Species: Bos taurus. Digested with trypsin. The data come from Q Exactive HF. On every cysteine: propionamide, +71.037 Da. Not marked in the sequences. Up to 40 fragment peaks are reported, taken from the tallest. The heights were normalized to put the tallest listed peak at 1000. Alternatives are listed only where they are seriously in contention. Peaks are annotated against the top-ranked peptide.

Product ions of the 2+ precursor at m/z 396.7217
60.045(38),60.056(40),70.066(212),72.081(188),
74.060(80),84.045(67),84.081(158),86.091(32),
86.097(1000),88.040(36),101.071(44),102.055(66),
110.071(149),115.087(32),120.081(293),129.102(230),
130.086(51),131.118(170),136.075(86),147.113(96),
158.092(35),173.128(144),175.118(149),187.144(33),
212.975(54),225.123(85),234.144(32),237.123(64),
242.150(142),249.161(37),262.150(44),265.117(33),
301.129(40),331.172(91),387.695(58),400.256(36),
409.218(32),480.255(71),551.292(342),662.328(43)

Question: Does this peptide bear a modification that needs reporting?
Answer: No, none to report.

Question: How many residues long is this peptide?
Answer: Residue count: 7.

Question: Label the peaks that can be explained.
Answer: immonium S 60.045, immonium Q-NH3 84.045, immonium L/I 86.097, immonium Q 101.071, immonium F 120.081, y1-NH3 158.092, y1 175.118, b2-NH3 225.123, b2 242.150, y2 262.150, y6-H2O 2+ 331.172, y3 409.218, y4 480.255, y5 551.292, y6-NH3 662.328

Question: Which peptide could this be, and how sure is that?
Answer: LQAAFSR
How sure: 0.99

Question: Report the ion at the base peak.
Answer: The signal at m/z 86.097 is annotated immonium L/I: the immonium ion of leucine or isoleucine.

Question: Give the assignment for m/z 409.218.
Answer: m/z 409.218 is y3: the last 3 residues (FSR), charge 1+.

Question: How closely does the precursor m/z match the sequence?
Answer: We calculate m/z 396.7218, so the error is -0.2 ppm.

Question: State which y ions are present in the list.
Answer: y1, y2, y3, y4 and y5.